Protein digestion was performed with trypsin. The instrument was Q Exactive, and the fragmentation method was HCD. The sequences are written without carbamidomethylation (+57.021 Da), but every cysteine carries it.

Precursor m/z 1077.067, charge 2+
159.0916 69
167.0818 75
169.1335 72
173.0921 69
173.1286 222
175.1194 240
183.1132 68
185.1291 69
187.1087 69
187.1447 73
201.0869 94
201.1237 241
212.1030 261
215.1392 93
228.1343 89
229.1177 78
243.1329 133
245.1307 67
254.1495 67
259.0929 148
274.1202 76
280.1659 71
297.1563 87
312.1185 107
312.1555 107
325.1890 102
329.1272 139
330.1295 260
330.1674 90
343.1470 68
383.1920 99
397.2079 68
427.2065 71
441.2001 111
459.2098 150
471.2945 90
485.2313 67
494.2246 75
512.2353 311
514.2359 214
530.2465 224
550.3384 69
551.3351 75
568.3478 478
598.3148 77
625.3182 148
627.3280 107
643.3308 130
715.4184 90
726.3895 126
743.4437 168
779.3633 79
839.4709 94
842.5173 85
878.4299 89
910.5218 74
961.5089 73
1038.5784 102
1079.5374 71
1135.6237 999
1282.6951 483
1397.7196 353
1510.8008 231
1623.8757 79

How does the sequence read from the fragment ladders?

Precursor m/z = 1077.067, charge = 2+, neutral mass = 2152.119 Da.

Reading the y ions from the C-terminus, with water plus a proton (19.018) as the start:
y1 175.1194: +156.1016 = R
y3 427.2065: +252.0871 = possibly D + H (order not shown)
y4 514.2359: +87.0294 = S
y5 627.3280: +113.0921 = L/I
y6 726.3895: +99.0615 = V
y7 839.4709: +113.0814 = L/I
y8 910.5218: +71.0509 = A
y ion 1038.5784: +128.0566 = possibly Q, or A + G (order not shown)
y ion 1135.6237: +97.0453 = P
y ion 1282.6951: +147.0714 = F
y ion 1397.7196: +115.0245 = D
y ion 1510.8008: +113.0812 = L/I
y ion 1623.8757: +113.0749 = L/I
Step from the final y ion to the whole peptide (MH+): 529.25 = a gap of unknown composition

b series, N-terminal residue first, counted from a proton (1.007):
b2 201.1237: +200.1164 = possibly L/I + S, or T + V (order not shown)
b3 330.1674: +129.0437 = E
b4 459.2098: +129.0424 = E
b5 530.2465: +71.0367 = A
b6 643.3308: +113.0843 = L/I

These steps get as far as <gap 200.1164>EEALLDFP<gap 128.0566>ALVLS<gap 252.0871>R, leaving the gaps open. Read L as L or I.

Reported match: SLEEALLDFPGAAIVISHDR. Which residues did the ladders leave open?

200.1164: SL, 200.116 by calculation
128.0566: GA, 128.059 by calculation
252.0871: HD, 252.086 by calculation
Peptide mass: 2152.116 Da (calculated).

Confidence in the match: near certain
Annotated peaks:
1135.6237,y11
1282.6951,y12
1397.7196,y13
512.2353,b5-H2O
330.1295,internal EEA
201.1237,b2
175.1194,y1
1510.8008,y14
530.2465,b5
173.1286,a2
514.2359,y4
459.2098,b4
625.3182,b6-H2O
259.0929,internal EE
243.1329,internal LE
643.3308,b6
726.3895,y6
441.2001,b4-H2O
312.1185,internal EEA-H2O
627.3280,y5
312.1555,b3-H2O
1038.5784,y10
839.4709,y7
201.0869,internal EA
215.1392,internal LE-CO
330.1674,b3
297.1563,internal PGAA
1623.8757,y15
229.1177,internal LD
910.5218,y8
427.2065,y3
173.0921,internal EA-CO
185.1291,internal AL
183.1132,b2-H2O
245.1307,internal FP